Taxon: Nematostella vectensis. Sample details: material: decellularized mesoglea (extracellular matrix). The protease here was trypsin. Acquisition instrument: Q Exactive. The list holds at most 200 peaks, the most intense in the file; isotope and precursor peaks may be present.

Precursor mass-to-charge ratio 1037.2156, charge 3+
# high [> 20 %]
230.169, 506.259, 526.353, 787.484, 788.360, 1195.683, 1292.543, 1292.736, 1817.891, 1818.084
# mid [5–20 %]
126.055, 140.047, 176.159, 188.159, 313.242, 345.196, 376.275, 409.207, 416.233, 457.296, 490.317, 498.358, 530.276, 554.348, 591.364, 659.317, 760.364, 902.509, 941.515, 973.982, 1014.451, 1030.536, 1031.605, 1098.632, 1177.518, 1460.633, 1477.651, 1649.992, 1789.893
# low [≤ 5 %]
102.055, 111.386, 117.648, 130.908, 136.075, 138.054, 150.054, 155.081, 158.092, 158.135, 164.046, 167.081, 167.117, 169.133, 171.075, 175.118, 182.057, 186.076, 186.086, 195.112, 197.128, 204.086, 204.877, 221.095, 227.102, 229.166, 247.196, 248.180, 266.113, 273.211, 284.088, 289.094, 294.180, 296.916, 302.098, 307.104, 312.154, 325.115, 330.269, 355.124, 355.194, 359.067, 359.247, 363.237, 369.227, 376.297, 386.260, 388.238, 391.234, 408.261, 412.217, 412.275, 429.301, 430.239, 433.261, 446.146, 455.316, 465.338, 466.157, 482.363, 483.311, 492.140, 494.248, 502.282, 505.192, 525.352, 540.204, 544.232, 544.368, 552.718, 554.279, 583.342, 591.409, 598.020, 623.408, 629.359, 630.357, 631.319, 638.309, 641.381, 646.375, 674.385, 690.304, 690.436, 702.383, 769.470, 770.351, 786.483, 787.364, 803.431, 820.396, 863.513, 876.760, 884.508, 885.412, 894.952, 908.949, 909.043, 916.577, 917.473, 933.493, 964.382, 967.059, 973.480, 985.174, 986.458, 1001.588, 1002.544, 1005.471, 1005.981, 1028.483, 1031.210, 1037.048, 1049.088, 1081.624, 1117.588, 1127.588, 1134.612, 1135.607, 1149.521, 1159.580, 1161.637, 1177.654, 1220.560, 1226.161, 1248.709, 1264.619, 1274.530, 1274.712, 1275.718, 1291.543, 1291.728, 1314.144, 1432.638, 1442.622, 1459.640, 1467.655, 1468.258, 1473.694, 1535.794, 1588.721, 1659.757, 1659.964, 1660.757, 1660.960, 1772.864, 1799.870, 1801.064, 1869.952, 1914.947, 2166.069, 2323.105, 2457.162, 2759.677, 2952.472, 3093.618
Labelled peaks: y1 +K(+229.16) at 376.275, y2 +N at 490.317, y3 +T at 591.364, y4 +V at 690.436, y5 +P at 787.484, y6 +D at 902.509, y7 +V at 1001.588, y8 +P at 1098.632, y9 +P at 1195.683, y10 +P at 1292.736, y11 +K(+229.16) at 1649.992, y13 +PA at 1818.084, y14^2+ +D at 967.059, y17^2+ +PEY at 1161.637, y18^2+ +E at 1226.161, b1 +(+229.16)-D at 345.196, b2 +A at 416.233, b3 +N at 530.276, b4 +E at 659.317, b5 +E at 788.360, b6 +P at 885.412, b7 +E at 1014.451, b8 +Y at 1177.518, b9 +D at 1292.543, b11 +PA at 1460.633, b12 +K(+229.16) at 1817.891, b13 +P at 1914.947, y1-17 at 359.247, y5-18 at 769.470, y6-18 at 884.508, y10-17 at 1275.718, y13-17 at 1801.064, b5-18 at 770.351, b9-18 at 1274.530, b11-18 at 1442.622, b12-18 at 1799.870, a2 at 388.238, a3 at 502.282, a4 at 631.319, a5 at 760.364, a7 at 986.458, a8 at 1149.521, a11 at 1432.638, a12 at 1789.893, precursor-18^3+ at 1031.210, AN-28 internal at 158.092, PP-28 internal at 167.117, PV-28 internal at 169.133, AN internal at 186.086, PP internal at 195.112, PV internal at 197.128, EP internal at 227.102, PPV internal at 294.180, PVD internal at 312.154, PPPV internal at 391.234, PPVD internal at 409.207, PVTN internal at 412.217, AK(+229.16) internal at 429.301, K(+229.16)P internal at 455.316, PEYD internal at 505.192, PPPVD internal at 506.259, PAK(+229.16) internal at 526.353, PAK(+229.16)P internal at 623.408, DPAK(+229.16) internal at 641.381, E immonium at 102.055, Y immonium at 136.075, intact tag at 230.169
Call: (+229.16)-DANEEPEYDPAK(+229.16)PPPVDPVTNK(+229.16)
How sure: 99%
Precursor mass error: +0.8 ppm | Matched intensity: 76% | Cleavages seen: 20 of 21 | Protein match: WGR domain-containing protein (NEMVEDRAFT_v1g248572, A7T240) | Position in protein: 51-72 | Neutral mass: 3108.625 Da